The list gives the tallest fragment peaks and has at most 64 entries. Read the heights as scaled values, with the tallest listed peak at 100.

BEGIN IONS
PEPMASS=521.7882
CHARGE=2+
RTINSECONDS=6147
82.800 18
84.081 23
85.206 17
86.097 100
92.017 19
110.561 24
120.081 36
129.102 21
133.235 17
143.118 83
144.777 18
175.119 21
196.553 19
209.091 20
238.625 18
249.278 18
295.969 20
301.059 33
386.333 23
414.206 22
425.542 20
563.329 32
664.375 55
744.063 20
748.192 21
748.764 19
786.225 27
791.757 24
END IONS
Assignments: y1 175.119, y5 563.329, y6 664.375, b2 209.091, imm L/I 86.097, imm F 120.081
Putative peptide: (-17.03)-QPGITFAVAR
Certainty: 90%
Mods: cyclisation to pyroglutamate on the N-terminus | Matched intensity: 34% | Observed mass: 1041.562 Da | Residues whose order the peaks leave open: Q1-P2, G3-I4, F6-A9

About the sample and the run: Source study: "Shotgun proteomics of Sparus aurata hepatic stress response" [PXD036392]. Sample species: Sparus aurata. The sample: material: liver; trial: net handling; time: 45 days. Digestion protease: trypsin. Mass spectrometer used: Q Exactive.